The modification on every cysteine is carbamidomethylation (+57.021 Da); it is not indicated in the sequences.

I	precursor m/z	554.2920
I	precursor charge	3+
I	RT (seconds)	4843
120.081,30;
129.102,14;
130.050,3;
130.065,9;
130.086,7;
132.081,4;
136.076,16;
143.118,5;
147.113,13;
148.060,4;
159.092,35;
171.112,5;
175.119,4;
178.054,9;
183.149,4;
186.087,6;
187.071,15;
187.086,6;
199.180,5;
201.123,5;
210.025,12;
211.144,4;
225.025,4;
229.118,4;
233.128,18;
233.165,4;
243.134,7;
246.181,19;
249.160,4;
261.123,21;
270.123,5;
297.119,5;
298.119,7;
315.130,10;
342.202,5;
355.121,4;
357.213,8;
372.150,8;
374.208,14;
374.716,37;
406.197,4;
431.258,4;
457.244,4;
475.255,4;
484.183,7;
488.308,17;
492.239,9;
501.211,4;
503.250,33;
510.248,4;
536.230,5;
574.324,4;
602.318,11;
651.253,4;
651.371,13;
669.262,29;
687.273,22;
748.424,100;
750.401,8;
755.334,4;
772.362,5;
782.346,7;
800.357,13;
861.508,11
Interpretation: EWGEQGLLPYLEVK (confidence 99%)
PTMs: none | Theoretical neutral mass: 1659.8508 Da | Mass error: +2.0 ppm | Intensity explained: 79% | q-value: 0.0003 | Neutral mass: 1659.854 Da | Stretches of unproven order: E1-G6, L11-E12
Fragment assignments: y6 (748.424), y6^2 (374.716), immonium W (159.092), int(PYLE) (503.250), b6-H2O (669.262), b6 (687.273), int(PY) (261.123), y2 (246.181), int(PY-CO) (233.128), y4 (488.308), immonium Y (136.076), int(GE) (187.071), int(LPY) (374.208), y1-H2O (129.102), y5 (651.371), b7 (800.357), y1 (147.113), y7 (861.508), int(PYLEV) (602.318), int(GEQ) (315.130), y3-H2O (357.213), int(GEQG) (372.150), b7-H2O (782.346), y1-NH3 (130.086), b4-H2O (484.183), int(LE) (243.134), b2-H2O (298.119), int(QG) (186.087), int(GL) (171.112), int(GEQ-H2O) (297.119), int(GL-CO) (143.118), a7 (772.362), int(LEV) (342.202), int(EV-CO) (201.123), int(WGEQ) (501.211), int(LP) (211.144), y7^2 (431.258), int(LP-CO) (183.149), int(EV) (229.118), int(YLE) (406.197)

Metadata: Sample from Porites lobata. Sample details: material: coral fragment; extract: host S9 post-mitochondrial protein fraction, tryptic digest. Protease: trypsin. For these measurements the instrument was Q Exactive and fragmentation was done by HCD.